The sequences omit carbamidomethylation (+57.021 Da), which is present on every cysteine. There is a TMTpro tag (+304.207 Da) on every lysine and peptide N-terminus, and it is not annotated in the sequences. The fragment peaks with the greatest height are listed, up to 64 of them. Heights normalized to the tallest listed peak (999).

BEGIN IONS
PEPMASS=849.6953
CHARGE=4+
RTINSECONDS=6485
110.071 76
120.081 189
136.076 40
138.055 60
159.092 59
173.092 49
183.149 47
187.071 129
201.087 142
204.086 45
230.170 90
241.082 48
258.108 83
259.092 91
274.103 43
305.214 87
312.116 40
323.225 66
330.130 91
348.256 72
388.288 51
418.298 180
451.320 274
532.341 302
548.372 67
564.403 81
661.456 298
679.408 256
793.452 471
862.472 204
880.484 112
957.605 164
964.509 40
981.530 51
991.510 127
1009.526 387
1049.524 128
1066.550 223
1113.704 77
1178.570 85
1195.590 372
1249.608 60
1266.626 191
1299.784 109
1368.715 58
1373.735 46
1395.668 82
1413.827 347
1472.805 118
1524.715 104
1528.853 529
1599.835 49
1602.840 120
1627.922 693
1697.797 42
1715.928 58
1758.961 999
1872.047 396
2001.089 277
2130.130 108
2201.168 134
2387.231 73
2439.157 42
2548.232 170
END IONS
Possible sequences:
* LNFNSEGEAEELMVDNWRPAQPLK | 0.99
Monoisotopic mass: 3394.7477 Da
Error: +1.3 ppm
Intensity explained: 87%
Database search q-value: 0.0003
Source protein: Carbonic anhydrase 2 (Ca2, P27139)
Position in protein: 228-251
Species: Rattus norvegicus
Stretches of unproven order: P19-Q21
Annotation:
- immonium F, 120.081
- immonium W, 159.092
- int(EA-CO), 173.092
- int(EG), 187.071
- int(EA), 201.087
- int(EE-H2O), 241.082
- int(GEA), 258.108
- int(EE), 259.092
- int(SEG), 274.103
- tag ion, 305.214
- int(EAE-H2O), 312.116
- int(EAE), 330.130
- b1, 418.298
- y1, 451.320
- b2, 532.341
- y2, 564.403
- y3, 661.456
- b3, 679.408
- b4, 793.452
- b5-H2O, 862.472
- b5, 880.484
- y6, 957.605
- a6, 981.530
- b6-H2O, 991.510
- b6, 1009.526
- b7-NH3, 1049.524
- b7, 1066.550
- y7, 1113.704
- b8-NH3, 1178.570
- b8, 1195.590
- b9-NH3, 1249.608
- b9, 1266.626
- y8, 1299.784
- b10, 1395.668
- y9, 1413.827
- b11, 1524.715
- y10, 1528.853
- y11, 1627.922
- y12, 1758.961
- y13, 1872.047
- y14, 2001.089
- y15, 2130.130
- y16, 2201.168
- y18, 2387.231
- b18, 2439.157

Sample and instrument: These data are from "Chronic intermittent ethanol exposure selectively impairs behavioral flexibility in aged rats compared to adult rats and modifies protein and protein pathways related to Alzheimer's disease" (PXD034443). Sample source (organism): Rattus norvegicus. Sample conditions: material: hippocampus; time: aged (70 weeks old at start); extract: phosphopeptide enrichment; tmt mix: ethanol gavage and water gavage rats; fraction: 5. Proteins were proteolysed with trypsin. Which instrument? Q Exactive HF.